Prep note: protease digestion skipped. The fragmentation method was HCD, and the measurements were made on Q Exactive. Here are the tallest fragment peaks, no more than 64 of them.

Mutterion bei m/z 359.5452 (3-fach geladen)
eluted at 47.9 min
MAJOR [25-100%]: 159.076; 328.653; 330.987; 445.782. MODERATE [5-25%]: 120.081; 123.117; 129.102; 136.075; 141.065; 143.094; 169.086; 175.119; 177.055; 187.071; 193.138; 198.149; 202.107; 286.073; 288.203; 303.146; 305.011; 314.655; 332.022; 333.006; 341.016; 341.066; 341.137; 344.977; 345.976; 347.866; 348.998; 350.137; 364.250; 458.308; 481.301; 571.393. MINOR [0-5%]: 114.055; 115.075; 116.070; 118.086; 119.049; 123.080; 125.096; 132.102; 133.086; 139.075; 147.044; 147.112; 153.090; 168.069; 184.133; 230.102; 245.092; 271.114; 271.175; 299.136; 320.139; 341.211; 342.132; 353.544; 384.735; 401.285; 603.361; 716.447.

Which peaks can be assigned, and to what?
175.119 = y1, 288.203 = y2, 401.285 = y3, 458.308 = y4, 571.393 = y5, 364.250 = y6(2+), 445.782 = y7(2+), 481.301 = y8(2+), 187.071 = b2, 350.137 = b3, 271.175 = y2-NH3, 159.076 = a2, 353.544 = prec-H2O(3+), 136.075 = imm. Y

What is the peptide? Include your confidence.
DAYRLGILR - 99%

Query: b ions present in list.
b2 and b3.

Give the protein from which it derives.
Protein arginine N-methyltransferase 6 (PRMT6, Q96LA8), residues 68 to 76.

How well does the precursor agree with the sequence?
The m/z should be 359.5452 in theory, so the error is -0.1 ppm.